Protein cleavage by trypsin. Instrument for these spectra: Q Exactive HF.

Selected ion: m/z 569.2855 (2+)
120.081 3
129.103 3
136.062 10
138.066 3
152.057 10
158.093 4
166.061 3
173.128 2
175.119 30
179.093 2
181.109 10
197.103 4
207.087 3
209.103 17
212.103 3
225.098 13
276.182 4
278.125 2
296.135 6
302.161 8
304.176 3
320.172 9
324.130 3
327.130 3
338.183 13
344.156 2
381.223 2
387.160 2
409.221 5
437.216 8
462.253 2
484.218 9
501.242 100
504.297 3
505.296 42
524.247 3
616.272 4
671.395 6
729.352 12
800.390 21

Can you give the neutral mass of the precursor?
It comes to 1136.556 Da, via (m/z − 1.00728) × 2.

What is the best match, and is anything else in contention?
LSHALDPNDR
Est. probability: 99%

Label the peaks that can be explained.
158.093  y(1)-NH3
173.128  a(2)
175.119  y(1)
181.109  int(HA-CO)
197.103  int(SH-CO)
207.087  int(SH-H2O)
209.103  int(HA)
212.103  int(PN)
225.098  int(SH)
278.125  int(SHA-H2O)
296.135  int(SHA)
320.172  b(3)-H2O
327.130  int(DPN)
338.183  b(3)
381.223  a(4)
387.160  y(3)-NH3
409.221  b(4)
437.216  int(HALD)
484.218  y(4)-NH3
501.242  y(4)
504.297  b(5)-H2O
616.272  y(5)
729.352  y(6)
800.390  y(7)

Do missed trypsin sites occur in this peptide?
None were missed.